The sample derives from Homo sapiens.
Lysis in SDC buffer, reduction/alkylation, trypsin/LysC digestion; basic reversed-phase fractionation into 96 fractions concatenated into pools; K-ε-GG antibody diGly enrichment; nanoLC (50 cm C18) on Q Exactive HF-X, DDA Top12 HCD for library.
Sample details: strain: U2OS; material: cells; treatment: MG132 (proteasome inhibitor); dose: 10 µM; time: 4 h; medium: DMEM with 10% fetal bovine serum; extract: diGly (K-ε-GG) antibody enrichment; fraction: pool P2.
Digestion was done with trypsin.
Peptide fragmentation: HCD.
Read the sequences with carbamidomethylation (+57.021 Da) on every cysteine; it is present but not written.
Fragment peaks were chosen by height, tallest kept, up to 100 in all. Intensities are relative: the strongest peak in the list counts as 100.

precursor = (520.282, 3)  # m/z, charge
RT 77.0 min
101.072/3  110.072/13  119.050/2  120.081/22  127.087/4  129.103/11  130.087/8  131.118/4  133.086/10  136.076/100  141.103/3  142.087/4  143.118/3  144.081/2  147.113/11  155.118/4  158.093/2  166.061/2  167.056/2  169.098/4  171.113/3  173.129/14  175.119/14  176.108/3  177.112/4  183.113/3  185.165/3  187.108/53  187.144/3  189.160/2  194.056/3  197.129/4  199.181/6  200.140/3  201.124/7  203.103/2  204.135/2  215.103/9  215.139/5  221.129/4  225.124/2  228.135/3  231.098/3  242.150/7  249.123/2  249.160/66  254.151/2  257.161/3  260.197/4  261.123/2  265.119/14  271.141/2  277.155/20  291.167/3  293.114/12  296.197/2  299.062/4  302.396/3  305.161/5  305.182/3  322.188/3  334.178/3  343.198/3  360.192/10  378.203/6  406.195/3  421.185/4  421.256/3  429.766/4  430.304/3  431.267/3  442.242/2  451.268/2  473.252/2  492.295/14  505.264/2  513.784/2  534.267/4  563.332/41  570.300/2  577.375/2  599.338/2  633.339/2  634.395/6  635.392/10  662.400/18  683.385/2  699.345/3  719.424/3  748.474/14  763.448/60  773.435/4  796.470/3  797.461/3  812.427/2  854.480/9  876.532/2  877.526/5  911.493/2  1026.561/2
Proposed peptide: DVFTK[GG]GYGFGLIK
Posterior probability: 99%
Competing matches: -
PTMs: a diglycine remnant of ubiquitin on K5
Elemental formula: C74H111N17O20
Calculated mass: 1557.8191 Da
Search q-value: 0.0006
Protein match: Non-selective voltage-gated ion channel VDAC1 (VDAC1, P21796)
Position in protein: 16-28
Protein's organism: Homo sapiens
Measured neutral mass: 1557.824 Da
Order taken from the database: D1-V2, T4-K5
Fragment annotation:
- imm F, 120.08
- y1-H2O, 129.10
- y1-NH3, 130.09
- imm Y, 136.08
- y1, 147.11
- a2, 187.11
- y3++, 187.14
- b2, 215.10
- y2, 260.20
- a3, 334.18
- y4, 430.30
- int. FGLI, 431.27
- y5, 577.38
- y10++, 599.34
- y6, 634.40
- y7, 797.46
- y8, 854.48
Probable co-eluting peptide: YLTVAAVFR, charge 2, m/z 520.30; its peaks: y1 175.12, b2 277.16, y2 322.19, b3 378.20, y3 421.26, y4 492.30, y5 563.33, y6 662.40, y7 763.45, y8 876.53